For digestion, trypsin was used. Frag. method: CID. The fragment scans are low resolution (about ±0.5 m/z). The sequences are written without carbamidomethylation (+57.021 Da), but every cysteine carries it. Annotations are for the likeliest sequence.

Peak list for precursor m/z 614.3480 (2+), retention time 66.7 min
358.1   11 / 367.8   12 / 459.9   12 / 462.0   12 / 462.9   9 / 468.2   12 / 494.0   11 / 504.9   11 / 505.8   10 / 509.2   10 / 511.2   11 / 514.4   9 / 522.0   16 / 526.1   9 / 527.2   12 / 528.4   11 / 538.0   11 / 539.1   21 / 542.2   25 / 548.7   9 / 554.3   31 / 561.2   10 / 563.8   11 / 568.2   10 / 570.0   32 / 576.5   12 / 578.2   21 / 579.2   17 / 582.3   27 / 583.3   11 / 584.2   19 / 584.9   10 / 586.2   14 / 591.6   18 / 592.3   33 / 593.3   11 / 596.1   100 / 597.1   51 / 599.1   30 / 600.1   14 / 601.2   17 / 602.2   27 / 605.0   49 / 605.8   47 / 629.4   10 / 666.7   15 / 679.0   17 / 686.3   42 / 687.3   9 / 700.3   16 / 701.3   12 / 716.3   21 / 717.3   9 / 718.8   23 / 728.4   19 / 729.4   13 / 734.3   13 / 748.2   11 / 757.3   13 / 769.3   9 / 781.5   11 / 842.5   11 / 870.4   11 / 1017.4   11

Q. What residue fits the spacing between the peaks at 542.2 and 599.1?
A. gap=56.9; residue=glycine (G); residue mass=57.0

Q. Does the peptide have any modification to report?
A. Yes, oxidation on M3.

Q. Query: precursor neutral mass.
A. That works out to 1226.681 Da: (m/z − 1.00728) × 2.

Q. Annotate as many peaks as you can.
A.
629.4	y6
686.3	y7 +G
757.3	y8 +A
870.4	y9 +L
1017.4	y10 +M(ox)
358.1	b3 +PIM(ox)
542.2	b5 +LA
599.1	b6 +G
769.3	b8 +GI
554.3	y5-H2O
605.0	parent-H2O++
600.1	b6 isotope
687.3	y7 isotope

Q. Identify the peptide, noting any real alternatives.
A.
1) PIM(ox)LAGGIGNIR [0.99]

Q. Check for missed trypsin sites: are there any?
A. Count: 0.

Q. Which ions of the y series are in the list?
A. y6, y7, y8, y9 and y10.